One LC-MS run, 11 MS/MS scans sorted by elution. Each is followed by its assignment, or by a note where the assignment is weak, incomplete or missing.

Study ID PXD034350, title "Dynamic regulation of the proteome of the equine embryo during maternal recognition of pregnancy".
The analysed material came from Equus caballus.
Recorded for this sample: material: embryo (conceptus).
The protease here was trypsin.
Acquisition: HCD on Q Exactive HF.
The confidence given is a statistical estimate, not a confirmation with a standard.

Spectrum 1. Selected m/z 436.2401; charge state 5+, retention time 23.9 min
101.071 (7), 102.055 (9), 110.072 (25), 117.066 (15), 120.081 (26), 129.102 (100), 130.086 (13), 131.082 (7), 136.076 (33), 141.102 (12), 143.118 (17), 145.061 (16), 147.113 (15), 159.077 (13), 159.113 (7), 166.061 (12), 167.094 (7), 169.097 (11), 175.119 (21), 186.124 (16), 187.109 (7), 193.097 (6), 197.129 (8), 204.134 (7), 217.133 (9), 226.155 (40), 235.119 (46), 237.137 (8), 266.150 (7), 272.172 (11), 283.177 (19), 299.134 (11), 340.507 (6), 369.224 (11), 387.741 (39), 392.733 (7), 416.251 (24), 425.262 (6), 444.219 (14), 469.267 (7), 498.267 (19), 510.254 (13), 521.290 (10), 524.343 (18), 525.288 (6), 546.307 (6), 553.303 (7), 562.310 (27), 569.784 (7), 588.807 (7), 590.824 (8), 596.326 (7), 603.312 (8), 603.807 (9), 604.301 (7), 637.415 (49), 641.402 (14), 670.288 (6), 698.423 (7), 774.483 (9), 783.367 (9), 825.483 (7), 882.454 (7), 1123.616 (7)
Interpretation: [Carbamidomethyl]-SGPKPFSAPKPGGSPSPKPATK (prob. 0.25); else SGPKPFSAPK[Carbamidomethyl]PGGSPSPKPATK (prob. 0.10); else SGPK[Carbamidomethyl]PFSAPKPGGSPSPKPATK (prob. 0.05)
Fragment annotation (top candidate): 117.066 -> a_1, 120.081 -> imm F, 129.102 -> y_1-H2O, 130.086 -> y_1-NH3, 145.061 -> b_1, 147.113 -> y_1, 299.134 -> b_3, 416.251 -> y_4, 553.303 -> y_12-H2O²⁺, 562.310 -> y_12²⁺, 641.402 -> y_6, 825.483 -> y_8, 1123.616 -> y_12

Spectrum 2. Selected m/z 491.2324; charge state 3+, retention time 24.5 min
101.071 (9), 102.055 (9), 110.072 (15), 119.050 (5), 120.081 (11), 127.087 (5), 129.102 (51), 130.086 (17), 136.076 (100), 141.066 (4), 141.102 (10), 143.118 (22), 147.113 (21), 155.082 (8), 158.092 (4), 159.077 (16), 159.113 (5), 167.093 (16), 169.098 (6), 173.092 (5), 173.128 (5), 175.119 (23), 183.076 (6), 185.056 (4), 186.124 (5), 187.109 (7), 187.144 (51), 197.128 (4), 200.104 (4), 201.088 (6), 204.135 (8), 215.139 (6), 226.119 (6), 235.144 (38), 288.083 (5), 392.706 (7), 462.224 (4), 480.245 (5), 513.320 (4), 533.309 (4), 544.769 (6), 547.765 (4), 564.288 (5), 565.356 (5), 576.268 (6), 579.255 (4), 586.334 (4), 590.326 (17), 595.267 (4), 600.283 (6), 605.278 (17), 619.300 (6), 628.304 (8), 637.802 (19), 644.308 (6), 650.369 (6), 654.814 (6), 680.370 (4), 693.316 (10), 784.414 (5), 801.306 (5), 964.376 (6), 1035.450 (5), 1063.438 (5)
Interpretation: YVDD[Carbamidomethyl]NQDRYVK (prob. 0.55); else YVD[Carbamidomethyl]DNQDRYVK (prob. 0.15)
Fragment annotation (top candidate): 101.071 -> imm Q, 129.102 -> y_1-H2O, 130.086 -> y_1-NH3, 136.076 -> imm Y, 147.113 -> y_1, 235.144 -> a_2, 547.765 -> y_8²⁺, 565.356 -> y_4, 605.278 -> y_9²⁺, 654.814 -> y_10²⁺, 680.370 -> y_5, 1035.450 -> a_8, 1063.438 -> b_8

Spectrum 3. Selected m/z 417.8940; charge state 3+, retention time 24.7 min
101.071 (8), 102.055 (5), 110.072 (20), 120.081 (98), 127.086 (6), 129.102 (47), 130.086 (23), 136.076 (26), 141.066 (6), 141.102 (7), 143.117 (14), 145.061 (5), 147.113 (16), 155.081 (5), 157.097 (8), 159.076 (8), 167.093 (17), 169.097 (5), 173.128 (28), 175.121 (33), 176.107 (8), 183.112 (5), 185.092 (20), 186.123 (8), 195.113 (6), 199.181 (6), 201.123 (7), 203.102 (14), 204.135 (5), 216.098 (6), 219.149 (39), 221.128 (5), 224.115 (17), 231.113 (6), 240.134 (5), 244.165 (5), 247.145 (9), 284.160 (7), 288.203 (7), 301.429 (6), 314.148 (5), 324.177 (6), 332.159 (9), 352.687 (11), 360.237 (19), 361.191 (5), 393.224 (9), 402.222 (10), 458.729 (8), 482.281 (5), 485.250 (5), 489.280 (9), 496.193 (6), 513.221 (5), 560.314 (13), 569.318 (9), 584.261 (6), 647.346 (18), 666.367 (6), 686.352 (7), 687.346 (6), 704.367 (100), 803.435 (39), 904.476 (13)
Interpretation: VFTTVGSAEK[Carbamidomethyl]R (prob. 0.70); else VFTTVGSAE[Carbamidomethyl]KR (prob. 0.05)
Fragment annotation (top candidate): 102.055 -> imm E, 120.081 -> imm F, 129.102 -> internal VG-CO, 141.066 -> internal SA-H2O, 145.061 -> internal GS, 157.097 -> internal VG, 159.076 -> internal SA, 173.128 -> internal TV-CO, 175.121 -> y_1, 183.112 -> internal TV-H2O, 185.092 -> internal TT-H2O, 201.123 -> internal TV, 203.102 -> internal TT, 216.098 -> internal GSA, 219.149 -> a_2, 247.145 -> b_2, 324.177 -> y_5²⁺, 352.687 -> y_6²⁺, 360.237 -> y_2, 402.222 -> y_7²⁺, 489.280 -> y_3, 560.314 -> y_4, 647.346 -> y_5, 686.352 -> y_6-H2O, 687.346 -> y_6-NH3, 704.367 -> y_6, 803.435 -> y_7, 904.476 -> y_8

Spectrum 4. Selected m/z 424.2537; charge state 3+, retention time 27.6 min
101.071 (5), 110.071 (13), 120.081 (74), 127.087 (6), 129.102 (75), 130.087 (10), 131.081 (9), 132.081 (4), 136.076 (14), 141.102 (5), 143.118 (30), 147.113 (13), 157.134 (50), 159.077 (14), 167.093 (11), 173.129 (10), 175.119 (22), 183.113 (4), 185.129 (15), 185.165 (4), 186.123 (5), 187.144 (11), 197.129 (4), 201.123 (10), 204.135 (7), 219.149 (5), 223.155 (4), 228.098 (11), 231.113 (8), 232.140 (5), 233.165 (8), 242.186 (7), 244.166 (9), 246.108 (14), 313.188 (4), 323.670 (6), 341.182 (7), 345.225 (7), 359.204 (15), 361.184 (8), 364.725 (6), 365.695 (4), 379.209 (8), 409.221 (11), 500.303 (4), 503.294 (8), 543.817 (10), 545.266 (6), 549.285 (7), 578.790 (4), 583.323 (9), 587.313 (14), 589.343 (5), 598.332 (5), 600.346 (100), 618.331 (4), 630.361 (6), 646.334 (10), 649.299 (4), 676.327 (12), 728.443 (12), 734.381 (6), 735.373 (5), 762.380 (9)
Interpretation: none found

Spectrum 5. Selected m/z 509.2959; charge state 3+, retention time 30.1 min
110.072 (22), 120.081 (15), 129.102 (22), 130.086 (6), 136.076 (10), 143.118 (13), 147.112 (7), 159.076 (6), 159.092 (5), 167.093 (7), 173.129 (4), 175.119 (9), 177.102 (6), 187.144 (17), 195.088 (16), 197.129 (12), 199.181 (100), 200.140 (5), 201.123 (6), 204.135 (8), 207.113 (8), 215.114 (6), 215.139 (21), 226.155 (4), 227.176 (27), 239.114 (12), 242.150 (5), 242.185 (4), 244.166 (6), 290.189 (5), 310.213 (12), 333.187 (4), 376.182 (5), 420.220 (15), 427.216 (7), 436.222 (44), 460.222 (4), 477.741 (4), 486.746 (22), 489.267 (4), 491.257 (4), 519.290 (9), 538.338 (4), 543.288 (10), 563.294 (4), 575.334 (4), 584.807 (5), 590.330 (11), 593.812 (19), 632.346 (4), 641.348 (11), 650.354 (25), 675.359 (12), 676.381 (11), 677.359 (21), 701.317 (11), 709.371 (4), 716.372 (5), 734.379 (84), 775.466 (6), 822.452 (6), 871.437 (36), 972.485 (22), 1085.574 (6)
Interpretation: none found

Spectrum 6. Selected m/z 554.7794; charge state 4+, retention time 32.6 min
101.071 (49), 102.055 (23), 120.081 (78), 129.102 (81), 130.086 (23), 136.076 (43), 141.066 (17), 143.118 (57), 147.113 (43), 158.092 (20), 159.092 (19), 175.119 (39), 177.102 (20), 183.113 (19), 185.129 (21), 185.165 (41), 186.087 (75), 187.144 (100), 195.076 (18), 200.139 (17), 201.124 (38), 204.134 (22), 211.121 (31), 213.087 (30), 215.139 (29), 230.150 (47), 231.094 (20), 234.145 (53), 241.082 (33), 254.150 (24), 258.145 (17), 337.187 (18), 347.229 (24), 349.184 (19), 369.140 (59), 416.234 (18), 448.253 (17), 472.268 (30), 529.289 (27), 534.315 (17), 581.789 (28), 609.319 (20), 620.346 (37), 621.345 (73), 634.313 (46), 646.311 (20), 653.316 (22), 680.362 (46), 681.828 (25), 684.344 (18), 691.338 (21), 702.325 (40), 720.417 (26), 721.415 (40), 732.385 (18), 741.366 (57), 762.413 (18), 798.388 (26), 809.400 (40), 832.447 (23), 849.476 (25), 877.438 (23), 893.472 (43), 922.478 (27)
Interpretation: ARPFPDGLAED[Carbamidomethyl]IDKGEVSSR (prob. 0.60); else ARPFPDGLAEDID[Carbamidomethyl]KGEVSSR (prob. 0.05); else ARPFPDGLAE[Carbamidomethyl]DIDKGEVSSR (prob. 0.05)
Fragment annotation (top candidate): 102.055 -> imm E, 120.081 -> imm F, 158.092 -> y_1-NH3, 175.119 -> y_1, 211.121 -> b_2-NH3, 349.184 -> y_3, 448.253 -> y_4, 472.268 -> b_4, 581.789 -> y_10²⁺, 634.313 -> y_6, 646.311 -> y_11²⁺, 681.828 -> y_12²⁺, 684.344 -> b_6, 741.366 -> b_7, 762.413 -> y_7, 877.438 -> y_8

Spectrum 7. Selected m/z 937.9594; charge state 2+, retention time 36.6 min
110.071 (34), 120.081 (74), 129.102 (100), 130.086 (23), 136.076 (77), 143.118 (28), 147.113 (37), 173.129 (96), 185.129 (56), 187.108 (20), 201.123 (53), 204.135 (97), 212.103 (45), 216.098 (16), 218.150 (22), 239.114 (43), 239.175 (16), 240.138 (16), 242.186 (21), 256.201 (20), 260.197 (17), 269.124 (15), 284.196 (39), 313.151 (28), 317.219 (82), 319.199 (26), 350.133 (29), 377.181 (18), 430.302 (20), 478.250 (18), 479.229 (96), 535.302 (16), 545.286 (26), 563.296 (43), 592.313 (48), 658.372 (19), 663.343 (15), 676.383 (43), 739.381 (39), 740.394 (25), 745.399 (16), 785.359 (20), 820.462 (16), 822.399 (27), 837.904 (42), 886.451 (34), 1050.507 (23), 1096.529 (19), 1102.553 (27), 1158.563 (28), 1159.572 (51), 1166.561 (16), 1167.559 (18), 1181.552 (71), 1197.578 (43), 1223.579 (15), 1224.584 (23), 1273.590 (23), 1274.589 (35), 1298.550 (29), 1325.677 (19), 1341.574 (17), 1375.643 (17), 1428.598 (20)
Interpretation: no confident match

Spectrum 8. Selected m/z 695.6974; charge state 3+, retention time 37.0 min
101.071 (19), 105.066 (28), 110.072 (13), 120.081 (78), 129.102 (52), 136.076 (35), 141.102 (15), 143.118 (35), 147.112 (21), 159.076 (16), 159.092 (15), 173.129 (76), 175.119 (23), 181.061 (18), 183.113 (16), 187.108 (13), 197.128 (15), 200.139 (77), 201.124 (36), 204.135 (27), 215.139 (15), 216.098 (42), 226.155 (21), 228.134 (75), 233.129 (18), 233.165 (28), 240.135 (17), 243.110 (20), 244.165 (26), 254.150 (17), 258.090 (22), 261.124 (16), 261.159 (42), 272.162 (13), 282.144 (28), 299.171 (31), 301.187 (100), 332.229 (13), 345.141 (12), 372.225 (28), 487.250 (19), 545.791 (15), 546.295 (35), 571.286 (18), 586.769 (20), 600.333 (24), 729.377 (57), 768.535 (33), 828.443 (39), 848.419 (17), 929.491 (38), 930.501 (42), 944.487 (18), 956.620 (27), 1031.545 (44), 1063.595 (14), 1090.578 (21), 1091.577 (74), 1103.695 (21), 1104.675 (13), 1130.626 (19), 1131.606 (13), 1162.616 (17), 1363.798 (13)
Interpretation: SLQNQITNSGLTVELD[Carbamidomethyl]APK (prob. 0.30); else SLQNQITNSGLTVELDAPK[Carbamidomethyl] (prob. 0.15)
Fragment annotation (top candidate): 101.071 -> imm Q, 129.102 -> y_1-H2O, 147.112 -> y_1, 173.129 -> a_2, 183.113 -> b_2-H2O, 201.124 -> b_2, 226.155 -> y_2-H2O, 244.165 -> y_2, 301.187 -> a_3, 487.250 -> y_4, 571.286 -> b_5, 600.333 -> y_5, 729.377 -> y_6, 828.443 -> y_7, 929.491 -> y_8, 930.501 -> y_8 iso1

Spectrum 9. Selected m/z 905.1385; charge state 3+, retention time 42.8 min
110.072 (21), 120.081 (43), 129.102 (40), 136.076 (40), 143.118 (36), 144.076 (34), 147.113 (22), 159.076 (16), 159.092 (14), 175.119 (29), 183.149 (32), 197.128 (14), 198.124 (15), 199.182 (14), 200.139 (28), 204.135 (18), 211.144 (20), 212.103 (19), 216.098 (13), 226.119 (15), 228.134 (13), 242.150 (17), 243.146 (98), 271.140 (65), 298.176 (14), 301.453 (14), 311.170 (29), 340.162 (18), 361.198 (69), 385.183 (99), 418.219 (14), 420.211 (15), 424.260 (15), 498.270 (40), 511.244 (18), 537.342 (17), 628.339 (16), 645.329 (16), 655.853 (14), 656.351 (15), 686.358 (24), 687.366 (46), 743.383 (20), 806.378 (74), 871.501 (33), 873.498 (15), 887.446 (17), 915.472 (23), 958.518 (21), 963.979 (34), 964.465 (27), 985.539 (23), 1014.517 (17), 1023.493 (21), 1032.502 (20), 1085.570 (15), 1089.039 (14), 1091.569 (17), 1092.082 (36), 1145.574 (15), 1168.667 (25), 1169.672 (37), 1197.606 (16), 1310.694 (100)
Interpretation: NPVLLLHPLGGWTKDD[Carbamidomethyl]DVPLDWR (prob. 0.10); else NPVLLLHPLGGWTKD[Carbamidomethyl]DDVPLDWR (prob. 0.10); else NPVLLLHPLGGWTKDDD[Carbamidomethyl]VPLDWR (prob. 0.10); else NPVLLLHPLGGWTKDDDVPLD[Carbamidomethyl]WR (prob. 0.05)
Fragment annotation (top candidate): 110.072 -> imm H, 159.092 -> imm W, 175.119 -> y_1, 212.103 -> b_2, 311.170 -> b_3, 361.198 -> y_2, 424.260 -> b_4, 537.342 -> b_5, 686.358 -> y_5, 963.979 -> y_16²⁺, 1014.517 -> b_18²⁺, 1023.493 -> y_17-H2O²⁺, 1032.502 -> y_17²⁺, 1089.039 -> y_18²⁺, 1145.574 -> y_19²⁺

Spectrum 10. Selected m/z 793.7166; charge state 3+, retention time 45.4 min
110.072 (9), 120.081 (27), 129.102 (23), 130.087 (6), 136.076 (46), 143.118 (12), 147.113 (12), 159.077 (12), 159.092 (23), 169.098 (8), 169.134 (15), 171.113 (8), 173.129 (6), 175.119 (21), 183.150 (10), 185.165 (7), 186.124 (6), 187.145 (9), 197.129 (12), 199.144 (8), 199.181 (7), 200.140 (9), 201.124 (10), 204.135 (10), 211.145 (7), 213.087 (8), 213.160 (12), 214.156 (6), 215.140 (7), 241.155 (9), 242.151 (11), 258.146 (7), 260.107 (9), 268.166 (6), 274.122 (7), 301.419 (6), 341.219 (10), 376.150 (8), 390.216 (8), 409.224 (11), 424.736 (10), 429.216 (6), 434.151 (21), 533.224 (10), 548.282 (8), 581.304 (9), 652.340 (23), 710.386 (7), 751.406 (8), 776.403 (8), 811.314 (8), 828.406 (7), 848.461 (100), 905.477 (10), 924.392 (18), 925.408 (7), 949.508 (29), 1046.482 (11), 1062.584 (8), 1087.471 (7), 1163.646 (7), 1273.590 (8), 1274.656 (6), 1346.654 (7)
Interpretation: [Carbamyl]-VC[Carbamidomethyl]MVYDLYETLTPVATAYAR (prob. 0.70)
Fragment annotation: 136.076 -> imm Y, 143.118 -> internal VA-CO, 169.134 -> internal PV-CO, 171.113 -> internal VA, 175.119 -> y_1, 187.145 -> internal TL-CO, 197.129 -> internal PV, 215.140 -> internal TL, 268.166 -> internal PVA, 409.224 -> y_3, 424.736 -> y_8²⁺, 434.151 -> b_3, 533.224 -> b_4, 581.304 -> y_5, 652.340 -> y_6, 751.406 -> y_7, 776.403 -> y_14-NH3²⁺, 811.314 -> b_6, 848.461 -> y_8, 924.392 -> b_7, 949.508 -> y_9, 1062.584 -> y_10, 1087.471 -> b_8, 1163.646 -> y_11, 1274.656 -> y_12-H2O

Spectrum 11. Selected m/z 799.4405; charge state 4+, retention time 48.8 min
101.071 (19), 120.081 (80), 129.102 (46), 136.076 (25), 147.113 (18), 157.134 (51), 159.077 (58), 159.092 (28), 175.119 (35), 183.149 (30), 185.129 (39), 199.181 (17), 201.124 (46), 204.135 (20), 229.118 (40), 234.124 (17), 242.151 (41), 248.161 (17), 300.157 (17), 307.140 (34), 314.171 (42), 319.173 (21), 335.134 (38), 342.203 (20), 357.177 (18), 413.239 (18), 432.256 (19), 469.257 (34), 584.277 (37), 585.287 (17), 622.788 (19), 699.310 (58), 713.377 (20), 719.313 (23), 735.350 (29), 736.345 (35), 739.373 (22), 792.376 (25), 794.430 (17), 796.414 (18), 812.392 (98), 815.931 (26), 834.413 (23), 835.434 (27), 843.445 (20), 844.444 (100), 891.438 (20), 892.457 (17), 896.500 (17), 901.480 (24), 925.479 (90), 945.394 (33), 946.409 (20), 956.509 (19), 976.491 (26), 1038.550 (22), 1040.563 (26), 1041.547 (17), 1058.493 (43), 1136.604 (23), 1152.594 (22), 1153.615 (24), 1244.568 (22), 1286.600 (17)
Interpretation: ALEVAQTVIDILQLPISKEELVE[Carbamidomethyl]ETQTK (prob. 0.10); else ALEVAQTVIDILQLPISKEELVEE[Carbamidomethyl]TQTK (prob. 0.10); else ALEVAQTVIDILQLPISKEE[Carbamidomethyl]LVEETQTK (prob. 0.05); else ALEVAQTVIDILQLPISKE[Carbamidomethyl]ELVEETQTK (prob. 0.05)
Fragment annotation (top candidate): 101.071 -> imm Q, 129.102 -> y_1-H2O, 147.113 -> y_1, 157.134 -> a_2, 185.129 -> b_2, 248.161 -> y_2, 300.157 -> internal EVA, 314.171 -> b_3, 342.203 -> internal LEV, 413.239 -> b_4, 713.377 -> b_7, 739.373 -> y_12²⁺, 792.376 -> y_6, 835.434 -> y_14-H2O²⁺, 844.444 -> y_14²⁺, 891.438 -> y_7, 1040.563 -> b_10